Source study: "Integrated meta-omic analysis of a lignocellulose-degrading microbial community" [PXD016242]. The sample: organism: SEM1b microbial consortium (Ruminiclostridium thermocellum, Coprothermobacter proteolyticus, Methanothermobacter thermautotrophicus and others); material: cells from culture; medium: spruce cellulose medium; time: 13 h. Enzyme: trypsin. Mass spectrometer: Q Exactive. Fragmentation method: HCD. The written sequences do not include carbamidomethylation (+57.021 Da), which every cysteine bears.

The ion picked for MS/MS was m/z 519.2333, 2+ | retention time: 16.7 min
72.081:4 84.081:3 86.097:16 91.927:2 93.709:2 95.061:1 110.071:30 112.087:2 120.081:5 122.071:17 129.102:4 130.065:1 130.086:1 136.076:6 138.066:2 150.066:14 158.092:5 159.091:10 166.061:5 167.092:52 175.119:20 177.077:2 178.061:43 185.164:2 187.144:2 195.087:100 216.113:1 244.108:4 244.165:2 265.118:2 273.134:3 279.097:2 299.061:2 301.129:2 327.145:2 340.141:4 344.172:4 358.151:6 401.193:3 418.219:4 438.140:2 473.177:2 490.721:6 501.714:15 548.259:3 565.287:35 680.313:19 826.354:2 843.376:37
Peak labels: y1 175.119 | y3 418.219 | y4 565.287 | y5 680.313 | y6 843.376 | y7^2 490.721 | b2 195.087 | b3 358.151 | b4 473.177 | y1-NH3 158.092 | y2-NH3 344.172 | y3-NH3 401.193 | y4-NH3 548.259 | y6-NH3 826.354 | b2-H2O 177.077 | b3-H2O 340.141 | a2 167.092 | GW-CO internal 216.113 | GW internal 244.108 | HY-CO internal 273.134 | YD internal 279.097 | HY internal 301.129 | immonium H 110.071 | immonium R-NH3 112.087 | immonium F 120.081 | immonium Y 136.076 | immonium W 159.091
Top hit: GHYDFGWR [99%]
Modified residues: none; Chemical formula: C49H60N14O12; Monoisotopic mass: 1036.4515 Da; Mass error: +0.5 ppm; Bond coverage: 6 of 7; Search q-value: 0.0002